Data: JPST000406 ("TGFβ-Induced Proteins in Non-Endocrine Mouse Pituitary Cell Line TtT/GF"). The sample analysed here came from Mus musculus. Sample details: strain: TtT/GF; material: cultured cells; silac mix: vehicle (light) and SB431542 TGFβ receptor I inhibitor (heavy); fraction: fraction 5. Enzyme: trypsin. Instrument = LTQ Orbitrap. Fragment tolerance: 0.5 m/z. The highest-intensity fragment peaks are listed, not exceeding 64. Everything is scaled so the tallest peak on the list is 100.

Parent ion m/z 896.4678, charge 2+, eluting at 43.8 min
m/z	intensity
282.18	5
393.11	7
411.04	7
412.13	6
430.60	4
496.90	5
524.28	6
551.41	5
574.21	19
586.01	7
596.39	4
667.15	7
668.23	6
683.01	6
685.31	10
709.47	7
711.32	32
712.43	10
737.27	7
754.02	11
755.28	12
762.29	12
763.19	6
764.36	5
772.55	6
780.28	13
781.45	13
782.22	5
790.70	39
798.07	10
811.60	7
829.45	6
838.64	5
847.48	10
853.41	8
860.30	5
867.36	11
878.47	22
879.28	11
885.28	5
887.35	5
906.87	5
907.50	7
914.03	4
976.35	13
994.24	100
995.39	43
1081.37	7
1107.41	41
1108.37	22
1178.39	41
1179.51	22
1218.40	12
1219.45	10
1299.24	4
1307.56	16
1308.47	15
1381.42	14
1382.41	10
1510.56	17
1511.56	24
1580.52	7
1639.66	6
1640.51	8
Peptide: VLGSQEALSPVHYEEK[Label:13C(6)]
Estimated probability: 0.99
Formula: C73[13C]6H124N20O27; Precursor mass error: +3.6 ppm; Bond coverage: 12 of 15; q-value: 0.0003; From protein: Amine oxidase [flavin-containing] A (Maoa, Q64133); Order taken from the database: V1-L2, S4-Q5, P10-V11
Assigned peaks: y2 (282.18); y3-H2O (393.11); y3 (411.04); y4 (574.21); a6 (586.01); b7-H2O (667.15); b7 (685.31); y5 (711.32); y5 13C (712.43); y13++ (762.29); b8-H2O (780.28); y14-H2O++ or b8-NH3 (781.45); y14++ (790.70); b8 (798.07); b9-H2O (867.36); b9 (885.28); precursor-H2O++ (887.35); y7 (907.50); y8-H2O (976.35); y8 (994.24); y8 13C (995.39); b11 (1081.37); y9 (1107.41); y9 13C (1108.37); y10 (1178.39); y10 13C (1179.51); b12 (1218.40); b12 13C (1219.45); y11 (1307.56); y11 13C (1308.47); b13 (1381.42); b13 13C (1382.41); b14 (1510.56); b15 (1639.66)